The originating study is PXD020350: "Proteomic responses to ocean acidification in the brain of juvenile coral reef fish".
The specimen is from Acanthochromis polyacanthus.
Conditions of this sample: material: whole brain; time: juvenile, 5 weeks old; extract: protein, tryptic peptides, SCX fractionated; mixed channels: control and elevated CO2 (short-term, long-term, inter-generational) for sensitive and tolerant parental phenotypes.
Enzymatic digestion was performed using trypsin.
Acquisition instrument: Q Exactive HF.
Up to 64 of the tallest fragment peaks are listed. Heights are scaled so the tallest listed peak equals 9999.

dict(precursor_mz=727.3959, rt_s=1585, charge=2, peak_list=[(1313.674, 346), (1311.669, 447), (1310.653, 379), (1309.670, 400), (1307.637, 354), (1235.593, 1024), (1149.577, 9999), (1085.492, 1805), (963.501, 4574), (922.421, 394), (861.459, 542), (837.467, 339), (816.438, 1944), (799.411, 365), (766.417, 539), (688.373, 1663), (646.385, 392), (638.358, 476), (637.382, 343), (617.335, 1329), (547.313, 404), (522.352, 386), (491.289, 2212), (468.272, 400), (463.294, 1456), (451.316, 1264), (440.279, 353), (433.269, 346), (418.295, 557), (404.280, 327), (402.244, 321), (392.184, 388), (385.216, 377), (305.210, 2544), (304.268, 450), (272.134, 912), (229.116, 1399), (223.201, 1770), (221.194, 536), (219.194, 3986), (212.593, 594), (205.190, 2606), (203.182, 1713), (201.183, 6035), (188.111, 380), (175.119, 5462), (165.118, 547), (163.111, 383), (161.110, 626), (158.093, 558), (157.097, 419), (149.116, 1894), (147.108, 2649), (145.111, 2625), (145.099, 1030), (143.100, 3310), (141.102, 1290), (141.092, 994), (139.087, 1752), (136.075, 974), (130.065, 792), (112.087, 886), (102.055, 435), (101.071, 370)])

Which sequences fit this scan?
[iTRAQ8plex]-WFQAGSALNR
Match confidence: firm

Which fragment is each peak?
101.071: imm. Q; 112.087: imm. R-NH3; 158.093: y1-NH3; 175.119: y1; 272.134: y2-NH3; 305.210: tag ion; 385.216: y3-NH3; 402.244: y3; 463.294: a1; 491.289: b1; 617.335: y6; 638.358: b2; 688.373: y7; 766.417: b3; 799.411: y8-NH3; 816.438: y8; 837.467: b4; 963.501: y9

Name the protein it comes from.
Aconitate hydratase, mitochondrial (A0A3Q1EXI7), residues 765 to 774.